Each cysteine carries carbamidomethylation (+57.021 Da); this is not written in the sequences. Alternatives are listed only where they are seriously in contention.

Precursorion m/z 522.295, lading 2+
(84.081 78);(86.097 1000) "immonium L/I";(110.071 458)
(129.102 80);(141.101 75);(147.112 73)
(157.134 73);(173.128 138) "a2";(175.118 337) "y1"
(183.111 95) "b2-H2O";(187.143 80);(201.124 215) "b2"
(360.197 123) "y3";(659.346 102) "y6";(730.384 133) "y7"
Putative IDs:
1. VTLAAIDNAR	99%
PTMs: none | Chemical formula: C44H78N14O15 | Calculated mass: 1042.5771 Da | Explained intensity: 70% | Observed mass: 1042.575 Da | Stretches of unproven order: V1-T2, A5-D7, N8-A9

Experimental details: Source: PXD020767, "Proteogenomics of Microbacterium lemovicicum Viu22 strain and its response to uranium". The origin of the sample is Microbacterium sp. LEw-1055. Experimental condition: strain: Viu22. Proteins were proteolysed with trypsin. Instrument for these spectra: Q Exactive HF.